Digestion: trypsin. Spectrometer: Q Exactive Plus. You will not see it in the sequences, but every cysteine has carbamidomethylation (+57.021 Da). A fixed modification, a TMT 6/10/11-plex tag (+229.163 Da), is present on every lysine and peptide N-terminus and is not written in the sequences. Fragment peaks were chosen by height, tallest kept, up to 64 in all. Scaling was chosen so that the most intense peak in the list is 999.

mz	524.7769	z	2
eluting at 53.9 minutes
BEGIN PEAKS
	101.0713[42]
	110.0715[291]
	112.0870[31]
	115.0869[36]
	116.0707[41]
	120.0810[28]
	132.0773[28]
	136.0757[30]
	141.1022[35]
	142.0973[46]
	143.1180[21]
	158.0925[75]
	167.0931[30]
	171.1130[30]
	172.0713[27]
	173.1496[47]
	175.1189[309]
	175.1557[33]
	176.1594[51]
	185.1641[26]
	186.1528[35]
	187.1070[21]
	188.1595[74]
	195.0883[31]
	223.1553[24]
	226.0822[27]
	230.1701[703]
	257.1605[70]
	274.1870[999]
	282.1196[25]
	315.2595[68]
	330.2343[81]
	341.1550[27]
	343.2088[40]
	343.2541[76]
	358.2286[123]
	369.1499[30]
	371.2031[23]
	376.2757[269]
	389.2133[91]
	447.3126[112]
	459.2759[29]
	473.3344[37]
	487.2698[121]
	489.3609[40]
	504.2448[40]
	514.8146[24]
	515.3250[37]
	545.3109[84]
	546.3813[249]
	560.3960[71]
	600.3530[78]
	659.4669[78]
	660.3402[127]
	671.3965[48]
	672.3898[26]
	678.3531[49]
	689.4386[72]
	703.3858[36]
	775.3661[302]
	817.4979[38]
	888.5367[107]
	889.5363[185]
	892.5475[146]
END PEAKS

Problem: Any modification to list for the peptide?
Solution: Yes, it carries deamidation on N5.

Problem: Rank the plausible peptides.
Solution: ISDDN(+0.98)VR (secure)

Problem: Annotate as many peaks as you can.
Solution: [(274.1870, "y2+"), (230.1701, "intact tag"), (175.1189, "y1+"), (775.3661, "b5+"), (660.3402, "b4+"), (389.2133, "y3+"), (545.3109, "b3+"), (343.2541, "b1+"), (158.0925, "y1-NH3+"), (257.1605, "y2-NH3+"), (315.2595, "a1+"), (504.2448, "y4+"), (112.0870, "imm. R-NH3"), (371.2031, "y3-H2O+")]